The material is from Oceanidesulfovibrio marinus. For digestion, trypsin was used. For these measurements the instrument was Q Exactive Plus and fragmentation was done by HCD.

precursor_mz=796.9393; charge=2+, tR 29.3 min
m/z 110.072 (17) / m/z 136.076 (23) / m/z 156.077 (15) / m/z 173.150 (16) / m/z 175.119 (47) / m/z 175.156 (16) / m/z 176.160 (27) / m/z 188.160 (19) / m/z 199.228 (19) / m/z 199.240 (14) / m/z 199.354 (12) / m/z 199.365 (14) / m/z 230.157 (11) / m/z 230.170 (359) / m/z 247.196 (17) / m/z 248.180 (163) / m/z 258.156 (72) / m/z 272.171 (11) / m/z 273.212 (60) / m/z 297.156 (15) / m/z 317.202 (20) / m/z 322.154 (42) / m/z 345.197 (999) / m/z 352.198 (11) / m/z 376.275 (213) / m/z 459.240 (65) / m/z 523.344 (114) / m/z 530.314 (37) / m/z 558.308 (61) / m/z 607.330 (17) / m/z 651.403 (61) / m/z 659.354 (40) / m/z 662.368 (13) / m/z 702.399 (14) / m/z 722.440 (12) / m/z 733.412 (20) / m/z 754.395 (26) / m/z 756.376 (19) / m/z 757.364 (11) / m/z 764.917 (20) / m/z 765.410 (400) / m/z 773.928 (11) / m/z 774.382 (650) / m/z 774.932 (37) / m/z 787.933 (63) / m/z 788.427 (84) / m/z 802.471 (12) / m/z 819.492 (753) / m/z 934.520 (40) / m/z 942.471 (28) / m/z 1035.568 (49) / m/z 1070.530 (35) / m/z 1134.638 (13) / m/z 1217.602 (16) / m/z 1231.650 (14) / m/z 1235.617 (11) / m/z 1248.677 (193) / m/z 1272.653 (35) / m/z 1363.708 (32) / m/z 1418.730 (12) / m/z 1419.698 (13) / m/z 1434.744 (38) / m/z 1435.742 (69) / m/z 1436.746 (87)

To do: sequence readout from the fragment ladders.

Precursor m/z 796.9393 at 2+ works out to 1591.864 Da neutral mass.

y ions read from the C-terminal end; the starting point is water plus a proton (19.018):
y1 376.275: +357.257 = K(+229.16)
y2 523.344: +147.069 = F
y3 651.403: +128.059 = Q
y4 722.440: +71.037 = A
y5 819.492: +97.052 = P
y6 934.520: +115.028 = D
y7 1035.568: +101.048 = T
y8 1134.638: +99.070 = V
y9 1248.677: +114.039 = N
From the last y ion to the whole peptide (MH+): 344.19 = a gap consistent with D, after taking off the terminal +229.16

In the b series, reading runs from the N-terminus and begins at a proton (1.007):
b1 345.197: +344.190 = a gap consistent with D, after taking off the terminal +229.16
b2 459.240: +114.043 = N
b3 558.308: +99.068 = V
b4 659.354: +101.046 = T
b5 774.382: +115.028 = D
b7 942.471: +168.089 = a mass that would fit A + P
b8 1070.530: +128.059 = Q
b9 1217.602: +147.072 = F
MH+ - H2O - last b ion: 357.26 = K(+229.16)

Putting the steps together: <gap 344.190>NVTDPAQFK[+229.1629]. This is not a full sequence.

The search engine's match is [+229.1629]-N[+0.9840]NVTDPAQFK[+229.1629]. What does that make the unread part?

Gap 344.190 -> [+229.1629]-N[+0.9840] (344.190)
Peptide mass: 1591.861 Da (calculated).

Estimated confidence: 99%
Marked peaks:
* 230.170 = cleaved tag
* 297.156 = int(PAQ)
* 317.202 = a1+
* 345.197 = b1+
* 376.275 = y1+
* 459.240 = b2+
* 523.344 = y2+
* 530.314 = a3+
* 558.308 = b3+
* 651.403 = y3+
* 659.354 = b4+
* 722.440 = y4+
* 756.376 = b5-H2O+
* 774.382 = b5+
* 787.933 = prec-H2O++
* 788.427 = prec-NH3++
* 802.471 = y5-NH3+
* 819.492 = y5+
* 934.520 = y6+
* 942.471 = b7+
* 1035.568 = y7+
* 1070.530 = b8+
* 1134.638 = y8+
* 1217.602 = b9+
* 1231.650 = y9-NH3+
* 1248.677 = y9+